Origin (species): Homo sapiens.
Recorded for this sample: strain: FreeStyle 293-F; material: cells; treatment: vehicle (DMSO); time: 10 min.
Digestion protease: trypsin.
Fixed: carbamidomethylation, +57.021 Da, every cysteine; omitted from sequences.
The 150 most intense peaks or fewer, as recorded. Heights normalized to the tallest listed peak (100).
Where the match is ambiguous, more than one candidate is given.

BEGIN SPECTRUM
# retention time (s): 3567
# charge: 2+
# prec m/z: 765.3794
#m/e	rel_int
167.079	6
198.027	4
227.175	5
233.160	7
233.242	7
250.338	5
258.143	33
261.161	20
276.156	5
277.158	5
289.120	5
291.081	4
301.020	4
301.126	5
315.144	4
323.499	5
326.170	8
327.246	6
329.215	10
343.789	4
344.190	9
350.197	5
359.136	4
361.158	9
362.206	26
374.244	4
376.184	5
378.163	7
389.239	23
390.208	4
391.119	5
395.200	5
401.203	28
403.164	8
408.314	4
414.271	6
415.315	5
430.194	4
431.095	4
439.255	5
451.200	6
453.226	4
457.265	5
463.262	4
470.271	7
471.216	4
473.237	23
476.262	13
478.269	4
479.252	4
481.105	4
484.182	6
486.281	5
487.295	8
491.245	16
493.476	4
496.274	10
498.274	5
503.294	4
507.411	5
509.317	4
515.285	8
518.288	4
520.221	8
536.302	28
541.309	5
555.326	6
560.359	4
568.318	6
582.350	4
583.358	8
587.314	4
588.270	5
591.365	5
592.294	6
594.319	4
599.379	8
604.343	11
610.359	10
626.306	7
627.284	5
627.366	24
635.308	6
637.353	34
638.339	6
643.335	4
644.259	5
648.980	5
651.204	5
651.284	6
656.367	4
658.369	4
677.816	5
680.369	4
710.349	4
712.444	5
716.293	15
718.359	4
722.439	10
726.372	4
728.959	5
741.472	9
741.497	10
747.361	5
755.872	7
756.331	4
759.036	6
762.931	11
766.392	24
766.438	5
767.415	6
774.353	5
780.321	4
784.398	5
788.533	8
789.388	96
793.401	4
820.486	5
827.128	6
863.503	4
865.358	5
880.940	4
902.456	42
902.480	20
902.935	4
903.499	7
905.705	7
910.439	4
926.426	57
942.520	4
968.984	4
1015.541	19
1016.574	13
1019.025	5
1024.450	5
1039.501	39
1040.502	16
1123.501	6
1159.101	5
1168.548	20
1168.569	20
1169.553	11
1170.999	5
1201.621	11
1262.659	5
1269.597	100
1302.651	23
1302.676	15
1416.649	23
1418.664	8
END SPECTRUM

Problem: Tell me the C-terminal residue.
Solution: The residue is lysine (K).

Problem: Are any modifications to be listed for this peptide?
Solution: No modification to report.

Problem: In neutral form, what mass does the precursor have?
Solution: 1528.744 Da. Working: subtract the proton mass 1.00728 from the m/z, then multiply by 2.

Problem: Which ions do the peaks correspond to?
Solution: 276.156 [y2 +EK], 389.239 [y3 +L], 536.302 [y4 +F], 637.353 [y5 +T], 926.426 [y7 +CE], 1039.501 [y8 +L], 1168.548 [y9 +E], 1269.597 [y10 +T], 635.308 [y10^2], 1416.649 [y11 +F], 261.161 [b2 +IF], 362.206 [b3 +T], 491.245 [b4 +E], 604.343 [b5 +L], 258.143 [y2-H2O], 518.288 [y4-H2O], 626.306 [y10-H2O^2], 344.190 [b3-H2O], 473.237 [b4-H2O], 1123.501 [b9-H2O], 233.160 [a2], 378.163 [internal-FTE], 403.164 [internal-ELC], 1040.502 [y8 iso1], 1169.553 [y9 iso1]

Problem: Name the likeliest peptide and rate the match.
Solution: IFTELCETFLEK (prob. 99%)

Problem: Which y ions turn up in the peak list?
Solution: y2, y3, y4, y5, y7, y8, y9, y10 and y11.

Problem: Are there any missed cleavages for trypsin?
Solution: Zero.

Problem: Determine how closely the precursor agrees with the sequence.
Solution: Calc. m/z 765.3814, error -2.7 ppm.